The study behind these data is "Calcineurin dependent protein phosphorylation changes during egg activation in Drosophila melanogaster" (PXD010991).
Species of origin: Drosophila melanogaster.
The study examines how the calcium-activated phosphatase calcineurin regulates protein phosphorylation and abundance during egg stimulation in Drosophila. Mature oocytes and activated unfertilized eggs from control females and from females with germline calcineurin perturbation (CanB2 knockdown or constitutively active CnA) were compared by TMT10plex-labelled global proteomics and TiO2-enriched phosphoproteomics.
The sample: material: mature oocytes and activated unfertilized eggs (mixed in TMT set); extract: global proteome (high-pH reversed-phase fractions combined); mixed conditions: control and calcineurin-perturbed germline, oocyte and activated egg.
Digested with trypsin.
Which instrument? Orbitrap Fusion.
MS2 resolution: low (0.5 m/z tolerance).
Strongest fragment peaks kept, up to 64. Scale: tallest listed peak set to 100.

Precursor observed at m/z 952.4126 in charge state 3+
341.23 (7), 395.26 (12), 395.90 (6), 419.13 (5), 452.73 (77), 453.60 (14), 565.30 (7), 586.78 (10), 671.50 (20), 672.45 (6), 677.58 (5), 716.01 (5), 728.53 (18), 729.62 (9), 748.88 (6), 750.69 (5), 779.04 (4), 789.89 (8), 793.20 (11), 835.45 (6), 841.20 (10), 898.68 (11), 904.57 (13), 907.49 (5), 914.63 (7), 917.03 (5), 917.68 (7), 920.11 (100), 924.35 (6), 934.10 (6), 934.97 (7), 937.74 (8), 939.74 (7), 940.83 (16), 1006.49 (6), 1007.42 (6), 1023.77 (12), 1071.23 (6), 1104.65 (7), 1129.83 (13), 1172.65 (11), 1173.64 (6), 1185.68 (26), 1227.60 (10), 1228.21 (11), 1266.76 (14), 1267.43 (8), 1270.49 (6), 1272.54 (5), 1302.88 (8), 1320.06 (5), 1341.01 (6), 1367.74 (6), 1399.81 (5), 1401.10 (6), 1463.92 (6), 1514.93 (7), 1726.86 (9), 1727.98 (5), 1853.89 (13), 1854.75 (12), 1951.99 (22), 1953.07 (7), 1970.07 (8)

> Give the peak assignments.
* 920.11 = p-98^3+
* 452.73 = b4^2+
* 1951.99 = y16
* 671.50 = b8^2+
* 1853.89 = y16-98
* 1129.83 = b6
* 904.57 = b4
* 395.26 = b3^2+
* 1172.65 = y10-98
* 1227.60 = b18-98^2+
* 1726.86 = y14
* 789.89 = b3
* 1514.93 = y12
* 1953.07 = y16 M+1
* 1270.49 = y10
* 1071.23 = b15^2+
* 1727.98 = y14 M+1
* 1399.81 = y11

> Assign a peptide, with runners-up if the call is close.
1. (+229.16)-K(+229.16)SDDPQPDDEPEAEEES(+79.97)DER (very strong, 99%)

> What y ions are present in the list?
y10, y11, y12, y14 and y16.

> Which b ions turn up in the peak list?
b3, b4, b6, b8 and b15.